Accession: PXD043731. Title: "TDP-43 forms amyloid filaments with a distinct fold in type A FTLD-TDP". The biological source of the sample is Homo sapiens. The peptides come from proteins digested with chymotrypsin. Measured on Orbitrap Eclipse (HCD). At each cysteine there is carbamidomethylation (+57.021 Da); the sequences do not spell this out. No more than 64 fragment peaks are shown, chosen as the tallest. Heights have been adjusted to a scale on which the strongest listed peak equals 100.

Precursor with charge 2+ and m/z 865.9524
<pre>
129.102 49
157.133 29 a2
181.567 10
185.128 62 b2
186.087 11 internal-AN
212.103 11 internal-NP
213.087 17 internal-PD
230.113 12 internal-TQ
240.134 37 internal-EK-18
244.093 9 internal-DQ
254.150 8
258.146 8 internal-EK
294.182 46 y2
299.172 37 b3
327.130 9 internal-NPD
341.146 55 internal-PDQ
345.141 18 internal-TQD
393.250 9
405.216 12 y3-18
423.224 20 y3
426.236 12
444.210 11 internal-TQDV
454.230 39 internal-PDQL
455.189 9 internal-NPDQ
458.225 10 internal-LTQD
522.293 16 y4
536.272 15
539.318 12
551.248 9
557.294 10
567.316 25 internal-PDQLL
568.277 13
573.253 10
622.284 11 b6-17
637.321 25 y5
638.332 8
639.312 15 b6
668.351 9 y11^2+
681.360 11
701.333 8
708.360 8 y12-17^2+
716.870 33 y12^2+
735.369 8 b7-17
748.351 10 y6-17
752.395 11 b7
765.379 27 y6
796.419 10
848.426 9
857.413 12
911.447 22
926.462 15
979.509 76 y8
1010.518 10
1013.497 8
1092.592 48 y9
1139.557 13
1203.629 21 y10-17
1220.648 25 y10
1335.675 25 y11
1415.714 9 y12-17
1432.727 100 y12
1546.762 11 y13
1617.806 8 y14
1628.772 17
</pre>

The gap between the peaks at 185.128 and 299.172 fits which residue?
Delta = 114.044; match: asparagine (N) (residue mass 114.043).

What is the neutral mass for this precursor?
1729.890 Da, found by subtracting 1.00728 from the m/z and multiplying the difference by 2.

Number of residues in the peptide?
A total of 15 residues.

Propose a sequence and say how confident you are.
IANPDQLLTQDVEKF (confidence 99%)

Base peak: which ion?
m/z 1432.727 = y12; the last 12 residues (PDQLLTQDVEKF), charge 1+.

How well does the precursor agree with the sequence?
Against the calculated m/z of 865.9516, the error is +0.9 ppm.